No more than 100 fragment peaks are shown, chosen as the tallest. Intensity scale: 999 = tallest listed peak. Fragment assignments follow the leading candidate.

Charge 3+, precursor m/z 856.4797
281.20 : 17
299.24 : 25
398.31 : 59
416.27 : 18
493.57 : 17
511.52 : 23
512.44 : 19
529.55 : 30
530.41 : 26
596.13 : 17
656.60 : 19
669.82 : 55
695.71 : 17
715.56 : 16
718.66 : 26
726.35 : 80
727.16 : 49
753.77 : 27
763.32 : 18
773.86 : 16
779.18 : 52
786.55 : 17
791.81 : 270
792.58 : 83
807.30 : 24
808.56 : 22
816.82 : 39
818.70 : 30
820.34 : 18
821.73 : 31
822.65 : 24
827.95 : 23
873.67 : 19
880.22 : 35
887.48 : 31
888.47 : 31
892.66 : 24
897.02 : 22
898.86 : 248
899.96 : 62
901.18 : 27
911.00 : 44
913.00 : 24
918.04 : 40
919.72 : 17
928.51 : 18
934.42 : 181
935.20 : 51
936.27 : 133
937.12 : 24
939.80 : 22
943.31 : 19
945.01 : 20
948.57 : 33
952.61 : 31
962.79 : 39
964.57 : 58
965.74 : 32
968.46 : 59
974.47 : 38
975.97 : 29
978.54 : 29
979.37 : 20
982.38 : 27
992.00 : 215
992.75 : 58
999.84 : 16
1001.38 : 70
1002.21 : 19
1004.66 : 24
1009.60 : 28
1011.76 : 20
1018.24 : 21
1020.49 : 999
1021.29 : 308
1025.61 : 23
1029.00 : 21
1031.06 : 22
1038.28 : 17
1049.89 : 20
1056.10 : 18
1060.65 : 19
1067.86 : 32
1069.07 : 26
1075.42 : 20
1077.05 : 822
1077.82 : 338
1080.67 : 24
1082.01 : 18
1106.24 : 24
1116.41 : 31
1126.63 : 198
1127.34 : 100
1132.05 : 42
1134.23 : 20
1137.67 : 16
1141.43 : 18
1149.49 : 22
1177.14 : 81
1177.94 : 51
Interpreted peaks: {"y14^2": 791.81, "y16^2 +TI": 898.86, "y17^2 +A": 934.42, "y18^2 +D": 992.00, "y19^2 +G": 1020.49, "y20^2 +L": 1077.05, "y21^2 +V": 1126.63, "y22^2 +T": 1177.14, "b10-H2O": 968.46}
Best hit: NTTVLGDATIMLPLLVAAARERIE
Confidence: 0.99
Cleavages seen: 8 of 23; Neutral mass: 2566.417 Da

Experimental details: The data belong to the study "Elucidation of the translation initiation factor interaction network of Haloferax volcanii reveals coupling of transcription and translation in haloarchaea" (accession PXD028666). The sample comes from Haloferax volcanii. Recorded for this sample: material: cytoplasmic extract, nickel affinity eluate; extract: His6-tag co-affinity isolation, tryptic digest. Protease: trypsin. Instrument: LTQ Orbitrap Velos (fragmentation by CID). Fragment tolerance: 0.5 m/z.